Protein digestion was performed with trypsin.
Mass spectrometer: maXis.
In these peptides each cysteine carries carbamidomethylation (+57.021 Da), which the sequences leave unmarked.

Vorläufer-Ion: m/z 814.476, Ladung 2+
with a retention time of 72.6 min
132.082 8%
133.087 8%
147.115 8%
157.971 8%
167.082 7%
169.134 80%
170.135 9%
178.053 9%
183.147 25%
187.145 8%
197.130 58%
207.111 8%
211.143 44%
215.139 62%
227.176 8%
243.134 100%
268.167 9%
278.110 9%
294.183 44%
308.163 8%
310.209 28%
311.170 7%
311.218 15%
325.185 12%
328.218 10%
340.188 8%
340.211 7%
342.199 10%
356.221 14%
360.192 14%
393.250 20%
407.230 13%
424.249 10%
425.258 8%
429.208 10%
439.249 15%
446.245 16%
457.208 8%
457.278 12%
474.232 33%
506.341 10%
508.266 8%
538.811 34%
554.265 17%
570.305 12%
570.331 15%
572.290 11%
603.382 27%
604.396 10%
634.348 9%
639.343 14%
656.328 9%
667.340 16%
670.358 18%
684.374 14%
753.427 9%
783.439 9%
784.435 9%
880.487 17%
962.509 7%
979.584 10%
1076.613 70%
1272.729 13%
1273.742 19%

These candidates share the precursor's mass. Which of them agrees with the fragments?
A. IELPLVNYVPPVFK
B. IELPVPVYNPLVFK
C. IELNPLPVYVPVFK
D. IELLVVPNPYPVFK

B
The number of matched b and y ions is 6 for A, 11 for B, 6 for C and 6 for D.

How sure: secure, 99%
Explained peaks:
243.134  b2
1076.613  y9
215.139  a2
294.183  y2
538.811  y9 2+
474.232  int PVYN
603.382  y5
393.250  y3
1273.742  y11 13C
670.358  int PVPVYN
880.487  y7
684.374  int PVYNPL
356.221  b3
360.192  int PVY
1272.729  y11
325.185  int NPL
457.278  int PLVF
328.218  a3
506.341  y4
147.115  y1
340.188  int ELP